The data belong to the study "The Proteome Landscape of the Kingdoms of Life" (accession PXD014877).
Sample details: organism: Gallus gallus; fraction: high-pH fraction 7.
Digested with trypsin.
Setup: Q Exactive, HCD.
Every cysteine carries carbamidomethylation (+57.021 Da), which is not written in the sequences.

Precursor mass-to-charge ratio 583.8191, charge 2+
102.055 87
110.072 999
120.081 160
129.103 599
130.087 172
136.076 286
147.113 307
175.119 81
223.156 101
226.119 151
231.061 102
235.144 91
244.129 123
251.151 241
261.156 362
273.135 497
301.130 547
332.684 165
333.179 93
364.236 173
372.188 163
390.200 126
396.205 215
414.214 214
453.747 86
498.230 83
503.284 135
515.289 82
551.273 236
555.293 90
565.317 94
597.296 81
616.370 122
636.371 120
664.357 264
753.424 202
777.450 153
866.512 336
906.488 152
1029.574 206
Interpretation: HYLHLIENK (confidence 70%); alternatively HYLHIIENK (confidence 30%)
Observed mass: 1165.624 Da
Matched peaks (top candidate): {"imm H": 110.072, "y1-H2O+": 129.103, "b2+": 301.130, "a2+": 273.135, "y2+": 261.156, "y7+": 866.512, "y1+": 147.113, "imm Y": 136.076, "b5+": 664.357, "internal LH": 251.151, "b4+": 551.273, "b3-H2O+": 396.205, "b3+": 414.214, "y8+": 1029.574, "y6+": 753.424, "internal LHL": 364.236, "y1-NH3+": 130.087, "b5++": 332.684, "y3-H2O+": 372.188, "b6+": 777.450, "b7+": 906.488, "y4+": 503.284, "y3+": 390.200, "y2-NH3+": 244.129, "y5+": 616.370, "internal LH-CO": 223.156, "imm E": 102.055, "b7++": 453.747, "y8++": 515.289}